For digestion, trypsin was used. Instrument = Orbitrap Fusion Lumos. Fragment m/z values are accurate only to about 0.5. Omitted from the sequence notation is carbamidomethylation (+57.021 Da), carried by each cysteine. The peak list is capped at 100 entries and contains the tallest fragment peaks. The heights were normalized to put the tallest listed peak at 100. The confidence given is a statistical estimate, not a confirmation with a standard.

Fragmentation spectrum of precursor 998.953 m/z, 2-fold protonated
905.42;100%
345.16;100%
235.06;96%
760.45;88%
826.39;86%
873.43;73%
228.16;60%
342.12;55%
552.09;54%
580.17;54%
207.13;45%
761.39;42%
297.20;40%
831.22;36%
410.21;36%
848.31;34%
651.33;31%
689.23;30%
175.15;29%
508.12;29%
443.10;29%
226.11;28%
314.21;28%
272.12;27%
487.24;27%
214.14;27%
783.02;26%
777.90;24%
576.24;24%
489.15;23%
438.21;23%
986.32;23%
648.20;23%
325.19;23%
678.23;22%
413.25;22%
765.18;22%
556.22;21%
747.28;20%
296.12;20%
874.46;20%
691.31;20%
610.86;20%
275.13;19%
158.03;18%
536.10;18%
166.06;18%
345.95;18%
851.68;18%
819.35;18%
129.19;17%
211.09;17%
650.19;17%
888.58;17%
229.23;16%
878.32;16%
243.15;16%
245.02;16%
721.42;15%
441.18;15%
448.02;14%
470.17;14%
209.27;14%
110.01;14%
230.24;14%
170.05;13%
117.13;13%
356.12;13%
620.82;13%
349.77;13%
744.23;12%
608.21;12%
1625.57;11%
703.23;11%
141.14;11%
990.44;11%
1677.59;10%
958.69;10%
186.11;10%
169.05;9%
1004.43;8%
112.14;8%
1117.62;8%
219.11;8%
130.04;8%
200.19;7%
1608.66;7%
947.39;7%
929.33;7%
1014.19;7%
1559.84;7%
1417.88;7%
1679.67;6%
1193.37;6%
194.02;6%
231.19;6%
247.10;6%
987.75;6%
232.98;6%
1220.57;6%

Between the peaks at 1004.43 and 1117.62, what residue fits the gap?
The spacing comes out at 113.19. That corresponds to leucine or isoleucine (L/I), residue mass 113.08.

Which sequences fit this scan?
DDDPHANDLVGGLMSDGLR
Conf.: firm, 99%

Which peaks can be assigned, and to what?
- y1, 175.15
- y3, 345.16
- y6, 678.23
- y8, 848.31
- y9, 905.42
- y10, 1004.43
- y11, 1117.62
- y14, 1417.88
- y15²⁺, 777.90
- y16²⁺, 826.39
- b4, 443.10
- b5, 580.17
- b6, 651.33
- b7, 765.18
- y1-NH3, 158.03
- b7-H2O, 747.28
- immonium H, 110.01